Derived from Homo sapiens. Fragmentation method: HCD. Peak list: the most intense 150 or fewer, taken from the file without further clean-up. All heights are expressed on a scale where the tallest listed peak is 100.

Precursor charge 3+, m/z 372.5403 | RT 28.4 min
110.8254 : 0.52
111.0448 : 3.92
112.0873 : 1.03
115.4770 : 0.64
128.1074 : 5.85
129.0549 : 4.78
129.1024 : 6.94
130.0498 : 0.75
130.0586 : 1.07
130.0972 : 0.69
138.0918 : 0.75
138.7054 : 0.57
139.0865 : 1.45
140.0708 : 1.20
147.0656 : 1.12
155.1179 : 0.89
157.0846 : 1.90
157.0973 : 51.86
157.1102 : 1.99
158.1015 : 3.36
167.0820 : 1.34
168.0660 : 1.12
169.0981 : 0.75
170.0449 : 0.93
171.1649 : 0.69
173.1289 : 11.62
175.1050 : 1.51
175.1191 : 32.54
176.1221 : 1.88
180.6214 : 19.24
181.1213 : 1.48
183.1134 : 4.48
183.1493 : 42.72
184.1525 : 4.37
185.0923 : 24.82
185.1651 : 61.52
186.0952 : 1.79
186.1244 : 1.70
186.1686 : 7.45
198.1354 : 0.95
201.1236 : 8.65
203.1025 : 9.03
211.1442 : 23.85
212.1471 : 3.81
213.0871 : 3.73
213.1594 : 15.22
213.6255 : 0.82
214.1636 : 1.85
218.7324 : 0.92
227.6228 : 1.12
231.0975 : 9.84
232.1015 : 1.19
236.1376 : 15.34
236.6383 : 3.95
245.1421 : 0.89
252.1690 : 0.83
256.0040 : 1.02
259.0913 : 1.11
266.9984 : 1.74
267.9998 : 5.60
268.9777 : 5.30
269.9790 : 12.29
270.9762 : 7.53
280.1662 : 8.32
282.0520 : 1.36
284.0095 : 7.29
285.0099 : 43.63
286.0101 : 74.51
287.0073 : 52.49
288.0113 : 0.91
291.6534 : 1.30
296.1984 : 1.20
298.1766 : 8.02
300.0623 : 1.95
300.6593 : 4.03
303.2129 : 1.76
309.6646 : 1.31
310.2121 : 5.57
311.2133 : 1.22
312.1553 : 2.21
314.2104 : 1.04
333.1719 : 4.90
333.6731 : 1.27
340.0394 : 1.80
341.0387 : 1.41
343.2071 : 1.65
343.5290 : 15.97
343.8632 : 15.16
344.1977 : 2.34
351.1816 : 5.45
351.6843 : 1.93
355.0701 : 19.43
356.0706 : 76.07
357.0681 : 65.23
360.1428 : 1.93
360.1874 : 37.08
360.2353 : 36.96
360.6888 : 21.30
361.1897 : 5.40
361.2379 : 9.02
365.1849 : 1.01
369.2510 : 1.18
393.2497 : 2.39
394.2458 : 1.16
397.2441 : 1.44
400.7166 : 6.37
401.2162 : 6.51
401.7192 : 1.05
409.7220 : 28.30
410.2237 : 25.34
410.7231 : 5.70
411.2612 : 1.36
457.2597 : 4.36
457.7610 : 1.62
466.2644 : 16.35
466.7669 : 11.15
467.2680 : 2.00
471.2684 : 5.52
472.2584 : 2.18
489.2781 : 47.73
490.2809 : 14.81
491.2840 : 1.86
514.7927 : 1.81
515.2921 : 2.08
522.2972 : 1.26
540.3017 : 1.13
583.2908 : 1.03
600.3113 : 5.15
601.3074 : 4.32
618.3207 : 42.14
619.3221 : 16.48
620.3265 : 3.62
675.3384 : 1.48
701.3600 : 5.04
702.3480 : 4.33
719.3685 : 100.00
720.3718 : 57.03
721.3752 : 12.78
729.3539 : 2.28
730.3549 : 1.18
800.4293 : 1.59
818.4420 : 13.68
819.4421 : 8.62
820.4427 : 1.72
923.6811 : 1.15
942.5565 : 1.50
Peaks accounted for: 175.1191 -> y1, 303.2129 -> y2, 360.2353 -> y3, 180.6214 -> y3^2, 489.2781 -> y4, 245.1421 -> y4^2, 618.3207 -> y5, 309.6646 -> y5^2, 719.3685 -> y6, 360.1874 -> y6^2, 818.4420 -> y7, 409.7220 -> y7^2, 466.2644 -> y8^2, 514.7927 -> y9^2, 343.5290 -> y9^3, 185.0923 -> b2, 298.1766 -> b3, 397.2441 -> b4, 157.1102 -> y1-H2O, 343.2071 -> y3-NH3, 471.2684 -> y4-H2O, 236.1376 -> y4-H2O^2, 600.3113 -> y5-H2O, 300.6593 -> y5-H2O^2, 701.3600 -> y6-H2O, 702.3480 -> y6-NH3, 351.1816 -> y6-H2O^2, 800.4293 -> y7-H2O, 400.7166 -> y7-H2O^2, 457.2597 -> y8-H2O^2, 167.0820 -> b2-H2O, 280.1662 -> b3-H2O, 157.0973 -> a2, 369.2510 -> a4, 173.1289 -> VT-CO internal, 183.1134 -> VT-H2O internal, 183.1493 -> PL-CO internal, 185.1651 -> LV-CO internal, 186.1244 -> GK internal, 201.1236 -> VT internal, 203.1025 -> TE-CO internal, 211.1442 -> PL internal, 213.0871 -> TE-H2O internal, 213.1594 -> LV internal, 231.0975 -> TE internal, 259.0913 -> EE internal, 310.2121 -> PLV internal, 360.1428 -> TEE internal, 411.2612 -> PLVT internal, 540.3017 -> PLVTE internal, 112.0873 -> Imm-R-NH3, 158.1015 -> a2 13C, 176.1221 -> y1 13C, 181.1213 -> y3^2 13C, 184.1525 -> PL-CO internal 13C, 186.0952 -> b2 13C, 186.1686 -> LV-CO internal 13C, 212.1471 -> PL internal 13C, 214.1636 -> LV internal 13C, 232.1015 -> TE internal 13C, 236.6383 -> y4-H2O^2 13C, 311.2133 -> PLV internal 13C, 343.8632 -> y9^3 13C, 344.1977 -> y9^3 13C2, 351.6843 -> y6-H2O^2 13C, 360.6888 -> y6^2 13C, 361.1897 -> y6^2 13C2, 361.2379 -> y3 13C, 401.2162 -> y7-H2O^2 13C, 401.7192 -> y7-H2O^2 13C2, 410.2237 -> y7^2 13C, 410.7231 -> y7^2 13C2, 457.7610 -> y8-H2O^2 13C, 466.7669 -> y8^2 13C, 467.2680 -> y8^2 13C2, 490.2809 -> y4 13C, 491.2840 -> y4 13C2, 515.2921 -> y9^2 13C, 619.3221 -> y5 13C, 620.3265 -> y5 13C2, 720.3718 -> y6 13C, 721.3752 -> y6 13C2, 819.4421 -> y7 13C, 820.4427 -> y7 13C2
Sequences that fit:
1. SPLVTEEGKR (0.99)
Modified residues: none
Calculated mass: 1114.5982 Da
Precursor mass error: +0.7 ppm
Share of listed intensity explained: 69%
Backbone bonds with an ion: 9 of 9
From protein: PDZ and LIM domain protein 1 (PDLIM1, O00151)
Residues: 90-99
Precursor neutral mass: 1114.599 Da